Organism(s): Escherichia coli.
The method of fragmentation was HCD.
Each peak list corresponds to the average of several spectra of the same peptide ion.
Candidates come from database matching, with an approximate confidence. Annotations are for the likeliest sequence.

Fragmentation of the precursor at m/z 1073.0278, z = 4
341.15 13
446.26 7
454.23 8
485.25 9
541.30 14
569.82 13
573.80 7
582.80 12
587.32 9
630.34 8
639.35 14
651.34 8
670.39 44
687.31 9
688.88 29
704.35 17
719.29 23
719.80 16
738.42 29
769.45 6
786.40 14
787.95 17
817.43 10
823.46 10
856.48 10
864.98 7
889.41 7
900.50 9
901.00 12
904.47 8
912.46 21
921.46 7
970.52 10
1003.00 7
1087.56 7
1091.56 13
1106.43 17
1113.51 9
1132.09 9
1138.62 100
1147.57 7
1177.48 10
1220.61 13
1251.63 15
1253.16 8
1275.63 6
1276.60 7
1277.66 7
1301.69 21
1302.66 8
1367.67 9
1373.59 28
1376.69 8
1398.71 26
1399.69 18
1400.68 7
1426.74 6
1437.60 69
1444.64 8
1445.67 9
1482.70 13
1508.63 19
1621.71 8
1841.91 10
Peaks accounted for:
485.25,y3 +YFR
1106.43,y9
1177.48,y10 +A
1437.60,y12 +PY
719.29,y12++
1508.63,y13 +A
1621.71,y14 +L
582.80,b11++
1277.66,b12 +I
639.35,b12++
688.88,b13++ +V
738.42,b14++ +V
787.95,b15++ +V
823.46,b16++ +A
1132.09,b23++
1253.16,b25++ +LQ(deam)
1426.74,b28++ +YLA
1373.59,y12-CH4SO
687.31,y12-CH4SO++
1444.64,y13-CH4SO
1147.57,b11-NH3
573.80,b11-H2O++
630.34,b12-H2O++
864.98,b17-H2O++
900.50,b18-H2O++
901.00,b18-NH3++
1087.56,b22-H2O++
719.80,y12++ iso1
Peptide: KLEEHGALANTIVVVATASESAALQ(deam)YLAPYAGC(cam)AM(ox)GEYFR
ID confidence: probable, 90%
Modified residues: deamidation on Q25, carbamidomethylation on C33 and oxidation on M35; Elemental formula: C190H294N48O61S2; Explained intensity: 44%; Bond coverage: 14 of 39; Taxon: Escherichia coli; Residues the ladder does not order: K1-T11, T17-A23, L24-Q25, P29-Y30, G32-E37, Y38-R40